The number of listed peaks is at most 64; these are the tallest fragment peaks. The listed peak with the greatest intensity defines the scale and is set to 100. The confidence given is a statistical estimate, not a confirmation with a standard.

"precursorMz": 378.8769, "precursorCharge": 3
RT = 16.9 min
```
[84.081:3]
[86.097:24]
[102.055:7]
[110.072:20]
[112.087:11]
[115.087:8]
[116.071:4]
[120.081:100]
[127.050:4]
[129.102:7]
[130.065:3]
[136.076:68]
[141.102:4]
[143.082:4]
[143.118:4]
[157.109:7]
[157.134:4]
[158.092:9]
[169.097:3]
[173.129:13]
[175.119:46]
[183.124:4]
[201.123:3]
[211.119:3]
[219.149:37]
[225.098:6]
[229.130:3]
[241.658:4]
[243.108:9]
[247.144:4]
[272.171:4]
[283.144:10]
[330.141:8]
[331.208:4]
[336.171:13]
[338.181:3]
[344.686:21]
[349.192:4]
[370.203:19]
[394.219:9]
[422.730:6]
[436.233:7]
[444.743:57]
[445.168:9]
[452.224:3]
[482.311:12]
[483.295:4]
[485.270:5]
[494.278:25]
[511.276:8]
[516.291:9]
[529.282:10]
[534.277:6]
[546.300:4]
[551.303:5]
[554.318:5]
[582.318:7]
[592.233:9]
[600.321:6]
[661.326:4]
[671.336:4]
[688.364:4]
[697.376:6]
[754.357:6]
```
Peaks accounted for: 175.119 = y1, 494.278 = y3, 551.303 = y4, 688.364 = y5, 344.686 = y5^2+, 394.219 = y6^2+, 444.743 = y7^2+, 247.144 = b2, 157.109 = y1-H2O, 158.092 = y1-NH3, 534.277 = y4-NH3, 671.336 = y5-NH3, 336.171 = y5-NH3^2+, 436.233 = y7-NH3^2+, 485.270 = y8-H2O^2+, 219.149 = a2, 173.129 = int. VT-CO, 201.123 = int. VT, 338.181 = int. TVH, 110.072 = imm(H), 112.087 = imm(R-NH3), 120.081 = imm(F), 136.076 = imm(Y)
Sequence: FVTVHGYRR
Probability: 99%
Elemental formula: C52H79N17O12
Monoisotopic mass: 1133.6094 Da
Precursor error: -0.5 ppm
Intensity explained: 64%
Backbone bonds with an ion: 6 of 8
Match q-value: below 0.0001
Organism: Frankia alni
Residues whose order the peaks leave open: F1-V2, Y7-R8

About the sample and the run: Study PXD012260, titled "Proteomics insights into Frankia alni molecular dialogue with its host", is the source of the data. The sample was obtained from Frankia alni ACN14a. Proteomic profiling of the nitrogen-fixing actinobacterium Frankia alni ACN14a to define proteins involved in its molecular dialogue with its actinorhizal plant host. The sample: strain: ACN14a. Digestion of the proteins employed trypsin. Instrument of acquisition: Q Exactive.